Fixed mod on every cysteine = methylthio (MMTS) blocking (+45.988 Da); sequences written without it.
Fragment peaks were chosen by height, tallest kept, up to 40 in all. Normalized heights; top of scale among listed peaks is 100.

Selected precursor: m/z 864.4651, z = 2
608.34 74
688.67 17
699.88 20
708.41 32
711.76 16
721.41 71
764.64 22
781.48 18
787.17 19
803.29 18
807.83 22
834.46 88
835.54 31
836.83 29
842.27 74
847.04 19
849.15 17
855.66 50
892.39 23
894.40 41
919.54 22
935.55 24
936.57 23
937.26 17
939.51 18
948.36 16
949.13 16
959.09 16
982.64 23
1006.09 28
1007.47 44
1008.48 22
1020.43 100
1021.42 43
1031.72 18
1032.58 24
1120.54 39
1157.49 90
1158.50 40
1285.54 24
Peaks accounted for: y5 (608.34), y11^2 (699.88), b6 (708.41), y6 (721.41), y12^2 (764.64), y13^2 (807.83), y7 (834.46), y7 M+1 (835.54), parent-H2O^2 (855.66), b7 (894.40), b8 (1007.47), b8 M+1 (1008.48), y8 (1020.43), y8 M+1 (1021.42), b9 (1120.54), y9 (1157.49), y9 M+1 (1158.50), y10 (1285.54)
Likeliest peptide: LSELQHWIIGNVYR (secure)
Chemical formula: C80H122N22O21
Theoretical neutral mass: 1726.9155 Da
Explained intensity: 63%
Cleavages seen: 9 of 13
Protein match: OV-16 antigen (BEMITA_LOCUS5394, A0A9P0F1Z0)
Residues: 115-128
Measured neutral mass: 1726.916 Da
Order taken from the database: G10-R14

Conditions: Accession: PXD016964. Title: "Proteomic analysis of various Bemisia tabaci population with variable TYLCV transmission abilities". The sample was taken from Bemisia tabaci. Sample details: material: whole adult insects; medium: cotton seedlings. The sample was digested using trypsin. Spectra were acquired on LTQ Orbitrap Velos. Fragment masses are of low resolution, good to about 0.5 m/z.